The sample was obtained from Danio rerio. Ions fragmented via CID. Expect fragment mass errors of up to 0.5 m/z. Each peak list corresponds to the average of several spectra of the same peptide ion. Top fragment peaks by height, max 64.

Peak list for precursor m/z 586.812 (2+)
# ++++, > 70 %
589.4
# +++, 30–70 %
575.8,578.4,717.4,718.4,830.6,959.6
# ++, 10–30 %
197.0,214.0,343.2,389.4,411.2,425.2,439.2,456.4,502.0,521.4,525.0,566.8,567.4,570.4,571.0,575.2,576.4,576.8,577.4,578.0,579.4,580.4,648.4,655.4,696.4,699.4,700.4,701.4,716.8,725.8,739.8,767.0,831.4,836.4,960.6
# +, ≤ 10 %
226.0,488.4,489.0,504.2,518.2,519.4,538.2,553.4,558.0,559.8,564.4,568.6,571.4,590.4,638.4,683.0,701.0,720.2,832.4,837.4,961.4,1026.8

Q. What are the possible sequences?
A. VNELQAELEK
Match confidence: almost certain, 99%

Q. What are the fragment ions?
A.
- y3, 389.4
- y4, 518.2
- y5, 589.4
- y6, 717.4
- y7, 830.6
- y8, 959.6
- b2, 214.0
- b3, 343.2
- b4, 456.4
- b6, 655.4
- y6-18, 699.4
- y6-17, 700.4
- b4-17, 439.2
- b5-17, 567.4
- b6-17, 638.4
- b5-17 isotope, 568.6
- y5 isotope, 590.4
- y6 isotope, 718.4
- y7 isotope, 831.4
- y8 isotope, 960.6